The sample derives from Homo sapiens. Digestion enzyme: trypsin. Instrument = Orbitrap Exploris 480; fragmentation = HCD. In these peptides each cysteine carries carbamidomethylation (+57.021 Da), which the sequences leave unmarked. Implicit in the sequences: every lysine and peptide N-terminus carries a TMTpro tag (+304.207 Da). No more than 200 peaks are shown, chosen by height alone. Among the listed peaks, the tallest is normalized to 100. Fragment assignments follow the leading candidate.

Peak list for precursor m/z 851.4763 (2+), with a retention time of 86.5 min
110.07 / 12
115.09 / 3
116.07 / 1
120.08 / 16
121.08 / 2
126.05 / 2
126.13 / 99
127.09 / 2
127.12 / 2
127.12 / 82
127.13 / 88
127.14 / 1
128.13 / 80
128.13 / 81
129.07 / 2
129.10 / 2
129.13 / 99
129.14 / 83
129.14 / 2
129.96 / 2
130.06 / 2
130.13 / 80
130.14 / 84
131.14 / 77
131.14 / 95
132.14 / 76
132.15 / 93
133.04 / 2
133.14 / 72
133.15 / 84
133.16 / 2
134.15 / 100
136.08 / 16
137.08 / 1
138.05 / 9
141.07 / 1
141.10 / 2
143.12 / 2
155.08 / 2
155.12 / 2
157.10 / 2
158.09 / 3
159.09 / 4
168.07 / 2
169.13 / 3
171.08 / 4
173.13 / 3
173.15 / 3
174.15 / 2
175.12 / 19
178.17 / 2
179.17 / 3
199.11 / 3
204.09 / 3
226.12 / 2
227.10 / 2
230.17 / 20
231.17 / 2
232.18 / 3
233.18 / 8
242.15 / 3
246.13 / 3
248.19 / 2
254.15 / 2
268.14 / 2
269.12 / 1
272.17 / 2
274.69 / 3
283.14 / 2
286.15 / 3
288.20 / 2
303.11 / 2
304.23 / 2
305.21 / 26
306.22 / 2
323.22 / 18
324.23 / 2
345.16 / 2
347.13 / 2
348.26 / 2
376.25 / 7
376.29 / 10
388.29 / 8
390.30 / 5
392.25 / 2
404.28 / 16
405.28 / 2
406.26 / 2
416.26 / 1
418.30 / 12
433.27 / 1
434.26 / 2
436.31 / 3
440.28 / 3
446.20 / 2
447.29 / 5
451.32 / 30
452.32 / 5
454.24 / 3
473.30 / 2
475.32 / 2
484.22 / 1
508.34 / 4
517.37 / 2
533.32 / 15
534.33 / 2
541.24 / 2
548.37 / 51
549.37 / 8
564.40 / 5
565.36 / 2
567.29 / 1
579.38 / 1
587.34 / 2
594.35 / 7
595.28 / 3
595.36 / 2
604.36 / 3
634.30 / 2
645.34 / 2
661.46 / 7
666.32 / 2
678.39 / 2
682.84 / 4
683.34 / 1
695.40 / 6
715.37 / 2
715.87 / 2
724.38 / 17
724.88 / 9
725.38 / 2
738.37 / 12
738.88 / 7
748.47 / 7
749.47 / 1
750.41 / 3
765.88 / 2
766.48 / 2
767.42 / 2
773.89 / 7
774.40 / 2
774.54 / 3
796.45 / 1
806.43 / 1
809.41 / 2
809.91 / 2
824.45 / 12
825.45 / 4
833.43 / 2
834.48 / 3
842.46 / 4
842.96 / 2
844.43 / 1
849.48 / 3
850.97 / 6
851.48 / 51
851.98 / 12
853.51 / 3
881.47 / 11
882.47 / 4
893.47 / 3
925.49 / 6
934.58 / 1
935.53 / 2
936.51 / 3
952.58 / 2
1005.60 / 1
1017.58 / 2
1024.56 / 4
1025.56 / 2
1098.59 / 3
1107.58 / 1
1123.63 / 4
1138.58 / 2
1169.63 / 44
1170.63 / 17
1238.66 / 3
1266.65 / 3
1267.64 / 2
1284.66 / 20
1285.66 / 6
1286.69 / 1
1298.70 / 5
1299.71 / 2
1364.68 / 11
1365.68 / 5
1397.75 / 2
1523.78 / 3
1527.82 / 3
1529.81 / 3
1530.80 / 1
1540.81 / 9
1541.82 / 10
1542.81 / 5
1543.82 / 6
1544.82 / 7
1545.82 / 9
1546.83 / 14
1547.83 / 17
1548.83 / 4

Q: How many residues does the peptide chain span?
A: The peptide is 12 residues long.

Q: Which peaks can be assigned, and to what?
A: y1 at 175.12, y3 at 416.26, y5 at 678.39, y7 at 834.48, y8 at 935.53, y9 at 1098.59, y10 at 1169.63, y11 at 1284.66, b1 at 418.30, b2 at 533.32, b3 at 604.36, b4 at 767.42, b6 at 925.49, b7 at 1024.56, b8 at 1123.63, b9 at 1286.69, y1-NH3 at 158.09, y2-NH3 at 286.15, y11-H2O at 1266.65, a1 at 390.30, precursor^2 at 851.48, imm Y at 136.08, intact tag at 305.21, reporter at 126.13, reporter at 127.12, reporter at 127.12, reporter at 127.13, reporter at 127.14, reporter at 128.13, reporter at 128.13, reporter at 129.13, reporter at 129.14, reporter at 129.14, reporter at 130.13, reporter at 130.14, reporter at 131.14, reporter at 131.14, reporter at 132.14, reporter at 132.15, reporter at 133.14, reporter at 133.15, reporter at 133.16, reporter at 134.15, imm Y isotope at 137.08, intact tag isotope at 306.22, b2 isotope at 534.33, precursor^2 isotope at 851.98, b7 isotope at 1025.56, y10 isotope at 1170.63, y11-H2O isotope at 1267.64, y11 isotope at 1285.66

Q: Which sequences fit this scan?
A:
- LN[Deamidated]AYTGVVYLQR [near certain, 99%]

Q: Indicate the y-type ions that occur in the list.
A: y1, y3, y5, y7, y8, y9, y10 and y11.

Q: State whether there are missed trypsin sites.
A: Count: 0.

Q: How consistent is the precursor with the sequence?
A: The calculated m/z comes out at 851.4784, for an error of -2.4 ppm.